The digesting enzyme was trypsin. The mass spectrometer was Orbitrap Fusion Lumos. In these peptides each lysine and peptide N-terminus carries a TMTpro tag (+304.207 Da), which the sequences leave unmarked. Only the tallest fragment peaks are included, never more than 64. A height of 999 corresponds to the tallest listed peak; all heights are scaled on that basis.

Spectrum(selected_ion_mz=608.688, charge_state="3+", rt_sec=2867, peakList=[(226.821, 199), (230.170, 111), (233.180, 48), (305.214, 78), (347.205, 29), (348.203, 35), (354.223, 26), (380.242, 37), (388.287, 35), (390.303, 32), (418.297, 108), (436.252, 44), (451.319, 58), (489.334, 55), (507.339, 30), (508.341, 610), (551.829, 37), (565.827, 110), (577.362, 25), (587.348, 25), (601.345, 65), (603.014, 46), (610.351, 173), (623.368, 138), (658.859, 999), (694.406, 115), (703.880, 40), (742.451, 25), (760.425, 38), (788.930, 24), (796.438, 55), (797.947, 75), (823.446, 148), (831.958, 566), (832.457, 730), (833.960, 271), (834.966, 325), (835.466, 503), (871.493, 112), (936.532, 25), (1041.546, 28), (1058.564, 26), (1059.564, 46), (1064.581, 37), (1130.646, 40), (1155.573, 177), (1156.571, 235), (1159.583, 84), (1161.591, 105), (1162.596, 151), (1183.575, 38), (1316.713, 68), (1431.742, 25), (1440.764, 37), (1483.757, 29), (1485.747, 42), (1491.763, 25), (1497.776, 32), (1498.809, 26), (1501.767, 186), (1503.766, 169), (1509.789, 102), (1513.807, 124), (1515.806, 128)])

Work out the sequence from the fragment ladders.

The precursor is at m/z 608.688, its charge is 3+, and its neutral mass is 1823.042 Da.

With water plus a proton (19.018) as the starting point, the y ladder from the C-terminus reads:
y1 451.319: +432.301 = K(+304.21)
y2 508.341: +57.022 = G
y3 623.368: +115.027 = tentatively D
y4 694.406: +71.038 = A
y5 823.446: +129.040 = E
y6 936.532: +113.086 = L/I
From the last y ion to the intact peptide (MH+): 887.52 = unidentified residues

From the N-terminus, the b series, with one proton (1.007) as its origin:
b1 418.297: +417.290 = L/I with the terminal +304.21
b2 489.334: +71.037 = A
b? 1130.646: +641.312 = unidentified residues
b? 1316.713: +186.067 = a gap that could be W, or A + D, or E + G
Step from the final b ion to the whole peptide (MH+ - H2O): 489.33 = a gap that could be G + K(+304.21)

b 489.334 plus y 936.532 differs from the neutral mass plus two protons by 399.19 = unidentified residues

Combined: LA[399.19]LEA[115.027]GK. These steps give only the mass of each gap. Any L could be I.

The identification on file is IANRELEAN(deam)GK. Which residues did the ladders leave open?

The gap of 399.19 is NRE, calculated 399.187.
The gap of 115.027 is N(deam), calculated 115.027.
Whole peptide: calculated 1823.040 Da, measured 1823.042.

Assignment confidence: near certain
Peak identities:
* 451.319 = y1
* 508.341 = y2
* 623.368 = y3
* 694.406 = y4
* 823.446 = y5
* 936.532 = y6
* 703.880 = y10^2
* 418.297 = b1
* 489.334 = b2
* 380.242 = b4^2
* 1130.646 = b7
* 565.827 = b7^2
* 601.345 = b8^2
* 1316.713 = b9
* 658.859 = b9^2
* 742.451 = b4-NH3
* 871.493 = b5-NH3
* 436.252 = b5-NH3^2
* 390.303 = a1
* 603.014 = p-NH3^3
* 305.214 = cleaved tag